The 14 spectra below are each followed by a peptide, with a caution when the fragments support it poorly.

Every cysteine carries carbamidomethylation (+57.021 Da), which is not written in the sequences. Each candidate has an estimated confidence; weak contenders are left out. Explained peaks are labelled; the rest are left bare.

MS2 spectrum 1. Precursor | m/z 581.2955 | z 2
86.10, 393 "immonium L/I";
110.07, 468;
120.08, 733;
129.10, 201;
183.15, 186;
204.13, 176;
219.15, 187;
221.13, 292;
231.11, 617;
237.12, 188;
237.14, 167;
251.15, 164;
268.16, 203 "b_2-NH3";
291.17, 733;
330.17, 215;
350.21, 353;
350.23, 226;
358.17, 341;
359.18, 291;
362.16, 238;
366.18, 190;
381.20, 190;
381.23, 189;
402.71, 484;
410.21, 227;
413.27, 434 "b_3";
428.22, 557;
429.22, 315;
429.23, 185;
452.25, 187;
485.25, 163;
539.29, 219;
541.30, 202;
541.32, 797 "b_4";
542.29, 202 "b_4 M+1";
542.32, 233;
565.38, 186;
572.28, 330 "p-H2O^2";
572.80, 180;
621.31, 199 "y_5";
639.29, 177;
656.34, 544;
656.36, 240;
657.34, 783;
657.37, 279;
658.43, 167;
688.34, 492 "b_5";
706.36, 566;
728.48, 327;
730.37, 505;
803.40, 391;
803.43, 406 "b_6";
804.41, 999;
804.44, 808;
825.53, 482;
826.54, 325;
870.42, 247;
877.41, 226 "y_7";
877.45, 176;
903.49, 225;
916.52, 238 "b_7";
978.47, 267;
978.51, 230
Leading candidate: QRQQM(+15.99)DLAR
Match probability: 0.90
Other candidates: none
Calculated mass: 1160.5720 Da; Bond coverage: 6 of 8; Protein match: Transcription factor SOX-6 (SOX6, P35712)

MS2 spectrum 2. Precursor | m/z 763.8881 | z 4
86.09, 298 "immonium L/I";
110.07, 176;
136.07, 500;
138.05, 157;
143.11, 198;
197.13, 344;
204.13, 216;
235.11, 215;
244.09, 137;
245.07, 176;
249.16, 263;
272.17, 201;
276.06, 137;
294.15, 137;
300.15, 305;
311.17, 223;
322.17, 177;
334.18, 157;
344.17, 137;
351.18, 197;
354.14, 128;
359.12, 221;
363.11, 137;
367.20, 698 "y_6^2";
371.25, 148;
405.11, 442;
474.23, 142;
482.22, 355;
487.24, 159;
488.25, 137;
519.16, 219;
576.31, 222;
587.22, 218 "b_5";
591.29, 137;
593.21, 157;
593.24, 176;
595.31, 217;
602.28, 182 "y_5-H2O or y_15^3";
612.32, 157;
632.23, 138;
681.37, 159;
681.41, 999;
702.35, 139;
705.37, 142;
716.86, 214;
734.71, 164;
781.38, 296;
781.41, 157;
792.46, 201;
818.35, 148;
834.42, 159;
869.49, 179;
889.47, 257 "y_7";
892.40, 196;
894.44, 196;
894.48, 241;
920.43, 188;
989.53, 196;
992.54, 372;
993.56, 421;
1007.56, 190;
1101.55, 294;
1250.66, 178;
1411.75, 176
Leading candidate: LCTIVESFNSPNVTIDPEFRLWLSSK
Match probability: 0.55
Other candidates: none

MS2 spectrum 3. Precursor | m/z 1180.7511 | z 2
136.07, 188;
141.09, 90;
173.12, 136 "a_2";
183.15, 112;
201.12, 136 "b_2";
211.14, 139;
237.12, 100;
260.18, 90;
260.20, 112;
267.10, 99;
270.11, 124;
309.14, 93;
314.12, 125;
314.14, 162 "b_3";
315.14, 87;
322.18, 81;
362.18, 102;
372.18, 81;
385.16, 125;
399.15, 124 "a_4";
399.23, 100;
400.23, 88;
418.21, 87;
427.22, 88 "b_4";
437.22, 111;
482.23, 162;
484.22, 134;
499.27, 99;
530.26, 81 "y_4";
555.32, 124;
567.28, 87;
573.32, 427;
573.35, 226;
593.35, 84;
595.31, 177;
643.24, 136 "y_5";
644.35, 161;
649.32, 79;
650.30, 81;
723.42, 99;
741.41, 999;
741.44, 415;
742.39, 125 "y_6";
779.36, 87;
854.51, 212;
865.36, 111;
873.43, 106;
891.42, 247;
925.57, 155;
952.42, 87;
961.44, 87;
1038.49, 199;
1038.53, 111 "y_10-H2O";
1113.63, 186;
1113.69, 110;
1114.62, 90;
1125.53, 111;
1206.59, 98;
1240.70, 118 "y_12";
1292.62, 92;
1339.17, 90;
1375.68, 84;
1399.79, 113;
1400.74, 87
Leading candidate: EALLVLLALLALAGLGSVLRAQR
Match probability: 0.90
Other candidates: none
Calculated mass: 2359.4679 Da; Bond coverage: 7 of 22; Protein match: Polypeptide N-acetylgalactosaminyltransferase 12 (GALNT12, Q8IXK2)

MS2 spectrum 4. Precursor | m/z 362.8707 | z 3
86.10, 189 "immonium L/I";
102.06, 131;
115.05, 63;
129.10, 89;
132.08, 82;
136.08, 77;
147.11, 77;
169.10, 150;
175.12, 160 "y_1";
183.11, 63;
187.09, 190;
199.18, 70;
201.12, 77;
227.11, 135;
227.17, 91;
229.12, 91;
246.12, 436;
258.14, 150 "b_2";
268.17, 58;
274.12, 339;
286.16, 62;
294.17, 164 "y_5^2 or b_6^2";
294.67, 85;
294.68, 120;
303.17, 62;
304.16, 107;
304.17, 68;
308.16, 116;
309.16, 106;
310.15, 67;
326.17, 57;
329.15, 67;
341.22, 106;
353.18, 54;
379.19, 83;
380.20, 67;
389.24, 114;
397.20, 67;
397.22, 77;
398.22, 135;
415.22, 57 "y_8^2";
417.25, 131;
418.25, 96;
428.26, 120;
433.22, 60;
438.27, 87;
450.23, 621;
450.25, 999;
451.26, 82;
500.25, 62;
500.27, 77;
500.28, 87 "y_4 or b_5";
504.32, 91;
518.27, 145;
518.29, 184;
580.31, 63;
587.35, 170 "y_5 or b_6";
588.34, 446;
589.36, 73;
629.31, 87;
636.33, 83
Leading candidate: QENGASVILR
Match probability: 0.90
Other candidates: none
Calculated mass: 1085.5829 Da; Bond coverage: 2 of 9; Protein match: Elongation factor 1-delta (EEF1D, P29692)

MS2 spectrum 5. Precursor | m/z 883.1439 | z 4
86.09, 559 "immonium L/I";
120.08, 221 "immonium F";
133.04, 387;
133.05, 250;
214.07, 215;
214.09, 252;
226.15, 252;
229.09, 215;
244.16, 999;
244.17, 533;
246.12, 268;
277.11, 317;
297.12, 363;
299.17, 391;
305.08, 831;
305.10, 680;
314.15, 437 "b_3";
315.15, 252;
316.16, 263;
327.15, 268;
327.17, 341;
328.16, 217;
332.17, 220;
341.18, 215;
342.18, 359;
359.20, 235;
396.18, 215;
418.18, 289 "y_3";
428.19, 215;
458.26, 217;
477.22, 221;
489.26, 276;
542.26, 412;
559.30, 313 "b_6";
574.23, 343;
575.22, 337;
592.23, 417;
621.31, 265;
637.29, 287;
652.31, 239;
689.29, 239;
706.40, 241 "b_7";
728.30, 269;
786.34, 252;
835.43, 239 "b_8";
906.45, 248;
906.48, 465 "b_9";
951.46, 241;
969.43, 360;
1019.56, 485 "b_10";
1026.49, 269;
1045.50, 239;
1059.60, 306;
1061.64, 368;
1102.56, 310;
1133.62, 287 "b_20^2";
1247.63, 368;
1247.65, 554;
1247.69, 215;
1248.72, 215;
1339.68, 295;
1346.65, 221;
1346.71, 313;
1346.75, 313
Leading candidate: LSLSASFEALAIYFPCM(+15.99)NSFDDEDAEGDSRR
Match probability: 0.90
Other candidates: none
Calculated mass: 3528.5450 Da; Bond coverage: 8 of 30; Protein match: Isoform 2 of Regulating synaptic membrane exocytosis protein 4 (RIMS4, Q9H426-2)

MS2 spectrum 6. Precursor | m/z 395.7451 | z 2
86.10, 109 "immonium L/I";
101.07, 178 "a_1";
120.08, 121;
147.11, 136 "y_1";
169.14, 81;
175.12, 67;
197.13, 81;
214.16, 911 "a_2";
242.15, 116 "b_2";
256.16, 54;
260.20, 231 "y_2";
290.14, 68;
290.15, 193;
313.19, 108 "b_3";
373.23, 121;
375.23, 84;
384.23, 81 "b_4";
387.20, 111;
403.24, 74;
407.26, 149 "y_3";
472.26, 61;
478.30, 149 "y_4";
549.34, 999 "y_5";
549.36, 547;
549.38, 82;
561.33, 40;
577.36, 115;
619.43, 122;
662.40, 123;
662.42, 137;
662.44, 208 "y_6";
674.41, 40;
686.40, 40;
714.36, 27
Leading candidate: KLAAM(+15.99)IK
Match probability: 0.55
Other candidates: NVGIFLK, 0.45

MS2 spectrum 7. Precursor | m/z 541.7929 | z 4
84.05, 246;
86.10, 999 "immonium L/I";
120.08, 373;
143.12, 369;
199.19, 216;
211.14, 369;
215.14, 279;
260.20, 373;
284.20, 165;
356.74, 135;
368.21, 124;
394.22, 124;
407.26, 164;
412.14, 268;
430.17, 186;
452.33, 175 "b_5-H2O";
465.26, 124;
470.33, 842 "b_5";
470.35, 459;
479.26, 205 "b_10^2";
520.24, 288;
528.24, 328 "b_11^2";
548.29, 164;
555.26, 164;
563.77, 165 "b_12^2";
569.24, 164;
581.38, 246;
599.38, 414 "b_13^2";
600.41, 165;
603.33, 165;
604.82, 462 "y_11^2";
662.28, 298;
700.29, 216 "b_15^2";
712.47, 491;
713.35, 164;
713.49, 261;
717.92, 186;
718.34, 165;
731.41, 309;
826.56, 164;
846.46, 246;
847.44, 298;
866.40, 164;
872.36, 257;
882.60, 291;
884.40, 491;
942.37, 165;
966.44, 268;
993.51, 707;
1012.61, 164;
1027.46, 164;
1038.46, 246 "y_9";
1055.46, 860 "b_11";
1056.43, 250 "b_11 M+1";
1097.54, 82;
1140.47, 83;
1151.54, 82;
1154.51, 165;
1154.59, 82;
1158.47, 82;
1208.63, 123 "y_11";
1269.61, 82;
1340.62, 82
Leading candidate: VLGSILNASTVAAAMCMVVTR
Match probability: 0.90
Other candidates: none
Calculated mass: 2163.1214 Da; Bond coverage: 6 of 20; Protein match: RNA-binding protein RO60 (RO60, P10155)

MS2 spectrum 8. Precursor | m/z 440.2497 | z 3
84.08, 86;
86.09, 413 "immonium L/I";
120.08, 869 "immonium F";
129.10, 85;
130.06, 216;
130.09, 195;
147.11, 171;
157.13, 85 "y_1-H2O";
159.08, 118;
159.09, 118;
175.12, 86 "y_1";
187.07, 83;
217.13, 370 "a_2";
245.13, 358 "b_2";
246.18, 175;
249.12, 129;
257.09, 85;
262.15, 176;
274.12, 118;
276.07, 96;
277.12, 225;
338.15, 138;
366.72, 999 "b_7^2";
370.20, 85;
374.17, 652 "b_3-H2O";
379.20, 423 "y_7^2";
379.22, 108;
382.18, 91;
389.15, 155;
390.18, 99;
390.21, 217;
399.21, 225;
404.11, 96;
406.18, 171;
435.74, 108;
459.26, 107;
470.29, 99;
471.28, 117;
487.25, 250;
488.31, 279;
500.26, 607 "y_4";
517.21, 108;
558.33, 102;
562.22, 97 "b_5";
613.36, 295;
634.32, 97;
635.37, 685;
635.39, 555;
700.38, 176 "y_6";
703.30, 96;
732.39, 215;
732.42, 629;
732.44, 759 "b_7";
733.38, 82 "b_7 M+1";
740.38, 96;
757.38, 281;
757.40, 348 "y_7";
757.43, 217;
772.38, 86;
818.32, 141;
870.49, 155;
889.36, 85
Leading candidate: EDFVAGLSVILR
Match probability: 0.80
Other candidates: EFNRLIRNEK, 0.05

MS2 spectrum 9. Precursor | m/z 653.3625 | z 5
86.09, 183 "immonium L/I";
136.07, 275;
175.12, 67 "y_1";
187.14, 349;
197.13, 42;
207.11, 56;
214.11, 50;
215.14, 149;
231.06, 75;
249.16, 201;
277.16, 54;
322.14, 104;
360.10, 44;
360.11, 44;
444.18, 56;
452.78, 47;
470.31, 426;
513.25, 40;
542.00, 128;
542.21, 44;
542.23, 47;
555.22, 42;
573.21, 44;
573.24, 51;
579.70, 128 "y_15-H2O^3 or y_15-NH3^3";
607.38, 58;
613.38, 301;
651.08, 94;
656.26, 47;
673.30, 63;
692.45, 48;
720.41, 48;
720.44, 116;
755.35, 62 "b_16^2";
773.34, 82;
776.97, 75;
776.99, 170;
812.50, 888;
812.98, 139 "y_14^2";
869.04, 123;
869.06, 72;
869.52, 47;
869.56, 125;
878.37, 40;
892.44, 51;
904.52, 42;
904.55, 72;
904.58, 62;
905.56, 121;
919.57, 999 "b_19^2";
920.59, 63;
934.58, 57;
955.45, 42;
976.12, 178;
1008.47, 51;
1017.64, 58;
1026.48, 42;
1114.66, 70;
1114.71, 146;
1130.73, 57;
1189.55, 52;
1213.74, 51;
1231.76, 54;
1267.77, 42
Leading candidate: NGGVIALESVNVIDAGETVLVEGLRVAPWER
Match probability: 0.60
Other candidates: none

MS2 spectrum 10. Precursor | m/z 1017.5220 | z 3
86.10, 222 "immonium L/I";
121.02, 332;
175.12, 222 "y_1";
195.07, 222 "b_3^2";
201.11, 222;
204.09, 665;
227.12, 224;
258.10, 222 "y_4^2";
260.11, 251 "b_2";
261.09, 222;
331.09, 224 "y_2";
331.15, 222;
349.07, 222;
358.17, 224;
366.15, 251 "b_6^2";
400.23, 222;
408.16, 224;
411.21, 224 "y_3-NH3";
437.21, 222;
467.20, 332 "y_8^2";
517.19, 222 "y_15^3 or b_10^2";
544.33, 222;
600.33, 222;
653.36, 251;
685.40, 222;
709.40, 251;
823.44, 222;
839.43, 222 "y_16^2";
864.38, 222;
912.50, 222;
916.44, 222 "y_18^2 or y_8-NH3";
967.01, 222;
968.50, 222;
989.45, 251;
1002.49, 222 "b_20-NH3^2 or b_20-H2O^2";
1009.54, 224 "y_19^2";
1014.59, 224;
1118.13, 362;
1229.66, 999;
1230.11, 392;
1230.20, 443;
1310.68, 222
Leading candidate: MKETIQGTGSWGPEPPGPGIPPAYSSPRR
Match probability: 0.85
Other candidates: none
Calculated mass: 3049.5080 Da; Bond coverage: 9 of 28; Protein match: Sentrin-specific protease 3 (SENP3, Q9H4L4)

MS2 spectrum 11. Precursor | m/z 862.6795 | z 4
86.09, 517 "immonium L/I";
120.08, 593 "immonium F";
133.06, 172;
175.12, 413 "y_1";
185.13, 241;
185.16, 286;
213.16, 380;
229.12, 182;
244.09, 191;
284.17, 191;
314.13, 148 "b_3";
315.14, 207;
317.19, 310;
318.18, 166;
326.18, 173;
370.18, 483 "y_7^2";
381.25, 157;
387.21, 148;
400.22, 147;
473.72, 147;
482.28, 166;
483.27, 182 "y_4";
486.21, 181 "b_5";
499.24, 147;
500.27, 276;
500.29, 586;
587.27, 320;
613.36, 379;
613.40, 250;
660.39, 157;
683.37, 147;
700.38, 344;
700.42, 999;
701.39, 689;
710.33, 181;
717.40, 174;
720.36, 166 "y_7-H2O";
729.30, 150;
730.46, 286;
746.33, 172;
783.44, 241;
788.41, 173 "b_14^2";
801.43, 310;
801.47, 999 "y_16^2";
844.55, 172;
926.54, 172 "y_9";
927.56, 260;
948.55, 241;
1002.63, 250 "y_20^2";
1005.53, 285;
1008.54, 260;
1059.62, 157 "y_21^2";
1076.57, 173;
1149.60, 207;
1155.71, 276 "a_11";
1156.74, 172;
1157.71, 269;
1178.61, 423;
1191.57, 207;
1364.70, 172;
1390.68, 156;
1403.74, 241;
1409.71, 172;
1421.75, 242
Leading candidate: SLITAKLTQINFNMPSSPDSSSDSSTASPGNHR
Match probability: 0.90
Other candidates: none
Calculated mass: 3446.6372 Da; Bond coverage: 10 of 32; Protein match: Ubiquitin carboxyl-terminal hydrolase 9Y (USP9Y, O00507)

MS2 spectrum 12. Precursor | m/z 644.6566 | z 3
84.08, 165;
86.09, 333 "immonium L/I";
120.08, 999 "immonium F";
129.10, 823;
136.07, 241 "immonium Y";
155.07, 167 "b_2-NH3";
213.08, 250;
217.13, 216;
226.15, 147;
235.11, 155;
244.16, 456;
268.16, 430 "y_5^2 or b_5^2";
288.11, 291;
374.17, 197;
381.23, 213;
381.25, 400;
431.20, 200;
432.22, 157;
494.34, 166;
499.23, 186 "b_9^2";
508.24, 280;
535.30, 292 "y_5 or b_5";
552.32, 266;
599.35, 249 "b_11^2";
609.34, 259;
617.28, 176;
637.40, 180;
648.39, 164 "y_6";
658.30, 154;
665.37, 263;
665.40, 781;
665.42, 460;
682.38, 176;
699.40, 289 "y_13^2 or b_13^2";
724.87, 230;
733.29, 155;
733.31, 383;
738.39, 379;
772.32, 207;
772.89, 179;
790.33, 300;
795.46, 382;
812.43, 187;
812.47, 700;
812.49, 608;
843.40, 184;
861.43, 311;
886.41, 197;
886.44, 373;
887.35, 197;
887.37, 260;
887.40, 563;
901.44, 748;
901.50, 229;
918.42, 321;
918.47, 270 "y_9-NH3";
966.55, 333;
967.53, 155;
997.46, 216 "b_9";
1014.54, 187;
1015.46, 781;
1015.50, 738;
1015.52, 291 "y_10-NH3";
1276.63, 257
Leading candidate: NGYSLMFSPVTSLTTASR
Match probability: 0.70
Other candidates: ATVEDEKLQGKINDEDK, 0.10

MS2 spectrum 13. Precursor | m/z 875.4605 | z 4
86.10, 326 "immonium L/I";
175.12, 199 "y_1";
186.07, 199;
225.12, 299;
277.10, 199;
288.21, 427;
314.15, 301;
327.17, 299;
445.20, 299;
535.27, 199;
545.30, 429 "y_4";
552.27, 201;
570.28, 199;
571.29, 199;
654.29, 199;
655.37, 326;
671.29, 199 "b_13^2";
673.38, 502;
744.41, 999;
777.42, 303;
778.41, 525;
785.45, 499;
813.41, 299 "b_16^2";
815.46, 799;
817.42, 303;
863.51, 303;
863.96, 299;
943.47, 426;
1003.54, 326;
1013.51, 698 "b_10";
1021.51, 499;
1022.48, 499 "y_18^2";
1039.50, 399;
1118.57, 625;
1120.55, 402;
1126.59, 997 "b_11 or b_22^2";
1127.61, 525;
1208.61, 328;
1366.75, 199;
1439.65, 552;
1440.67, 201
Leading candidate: GLQGKVESDVITLDGLNENAVVCSERVAELQR
Match probability: 0.90
Other candidates: none
Calculated mass: 3497.7784 Da; Bond coverage: 6 of 31; Protein match: Centrosome-associated protein ALMS1 (ALMS1, Q8TCU4)

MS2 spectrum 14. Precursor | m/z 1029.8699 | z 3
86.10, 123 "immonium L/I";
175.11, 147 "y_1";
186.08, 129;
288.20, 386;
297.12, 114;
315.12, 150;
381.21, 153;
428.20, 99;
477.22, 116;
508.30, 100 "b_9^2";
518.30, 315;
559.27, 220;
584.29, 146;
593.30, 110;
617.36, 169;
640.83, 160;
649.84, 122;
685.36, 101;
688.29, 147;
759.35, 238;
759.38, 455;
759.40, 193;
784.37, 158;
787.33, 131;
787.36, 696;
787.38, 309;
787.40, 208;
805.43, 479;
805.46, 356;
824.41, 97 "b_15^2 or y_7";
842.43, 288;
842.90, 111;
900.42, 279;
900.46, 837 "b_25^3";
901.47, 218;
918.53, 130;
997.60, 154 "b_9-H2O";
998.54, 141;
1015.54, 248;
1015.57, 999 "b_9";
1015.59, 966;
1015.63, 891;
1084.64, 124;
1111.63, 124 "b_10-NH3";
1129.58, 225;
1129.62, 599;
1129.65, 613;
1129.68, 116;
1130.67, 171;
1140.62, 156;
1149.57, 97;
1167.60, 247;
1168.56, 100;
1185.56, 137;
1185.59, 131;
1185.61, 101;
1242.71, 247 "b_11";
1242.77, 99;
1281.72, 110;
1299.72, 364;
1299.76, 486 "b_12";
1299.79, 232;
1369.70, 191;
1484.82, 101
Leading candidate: SPGMMRQLNINGALYVGGM(+15.99)KEIALHTNR
Match probability: 0.90
Other candidates: none
Calculated mass: 3086.5576 Da; Bond coverage: 5 of 27; Protein match: Pikachurin (EGFLAM, Q63HQ2)

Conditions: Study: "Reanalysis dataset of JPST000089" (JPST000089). The material is from Homo sapiens. Fibroblast protein digest analysed without prefractionation on a 2 m monolithic silica C18 capillary column, TripleTOF 5600; searched with ProteinPilot, X!Tandem and Comet against UniProt/Swiss-Prot human, 1% FDR by target-decoy. Enzymatic digestion was performed using trypsin. Instrument | TripleTOF 5600. The fragment scans are low resolution (about ±0.5 m/z).